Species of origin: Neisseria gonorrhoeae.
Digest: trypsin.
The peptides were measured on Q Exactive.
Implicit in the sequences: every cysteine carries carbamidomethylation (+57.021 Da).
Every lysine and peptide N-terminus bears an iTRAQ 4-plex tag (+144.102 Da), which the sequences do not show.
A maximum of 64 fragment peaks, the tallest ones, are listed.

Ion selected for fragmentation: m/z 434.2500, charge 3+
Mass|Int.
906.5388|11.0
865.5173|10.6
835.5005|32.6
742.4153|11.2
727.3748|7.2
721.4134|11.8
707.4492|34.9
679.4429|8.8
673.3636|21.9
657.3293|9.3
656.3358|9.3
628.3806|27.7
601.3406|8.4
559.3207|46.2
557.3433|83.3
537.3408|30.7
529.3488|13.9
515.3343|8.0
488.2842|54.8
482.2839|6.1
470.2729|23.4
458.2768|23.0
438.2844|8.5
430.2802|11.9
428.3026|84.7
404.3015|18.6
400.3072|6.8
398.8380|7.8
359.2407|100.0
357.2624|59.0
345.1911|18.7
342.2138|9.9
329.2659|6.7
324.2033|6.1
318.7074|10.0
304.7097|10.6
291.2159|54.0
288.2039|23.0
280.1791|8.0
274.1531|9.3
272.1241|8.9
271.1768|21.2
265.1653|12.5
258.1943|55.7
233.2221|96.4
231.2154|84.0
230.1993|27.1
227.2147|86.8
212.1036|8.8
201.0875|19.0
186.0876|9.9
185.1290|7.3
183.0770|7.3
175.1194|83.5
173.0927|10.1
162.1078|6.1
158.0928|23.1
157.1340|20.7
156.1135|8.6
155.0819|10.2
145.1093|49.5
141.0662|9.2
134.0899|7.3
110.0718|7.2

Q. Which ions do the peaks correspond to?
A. 175.1194: y_1 +R; 288.2039: y_2 +I; 359.2407: y_3 +A; 488.2842: y_4 +E; 559.3207: y_5 +A; 673.3636: y_6 +N; 258.1943: b_1 +L; 357.2624: b_2 +V; 428.3026: b_3 +A; 557.3433: b_4 +E; 628.3806: b_5 +A; 158.0928: y_1-NH3; 271.1768: y_2-NH3; 342.2138: y_3-NH3; 470.2729: y_4-H2O; 656.3358: y_6-NH3; 727.3748: y_7-NH3; 230.1993: a_1; 329.2659: a_2; 400.3072: a_3; 529.3488: a_4; 157.1340: int. AI-CO; 173.0927: int. AE-CO; 183.0770: int. AE-H2O; 185.1290: int. AI; 186.0876: int. AN; 201.0875: int. AE; 272.1241: int. AEA; 145.1093: whole tag

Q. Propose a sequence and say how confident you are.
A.
1. LVAEANAEAIR (secure)

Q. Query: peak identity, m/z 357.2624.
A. The peak at m/z 357.2624 belongs to b_2, i.e. the first 2 residues (LV), charge 1+.

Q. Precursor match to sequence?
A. The m/z calculates to 434.2496, so the error is +1.0 ppm.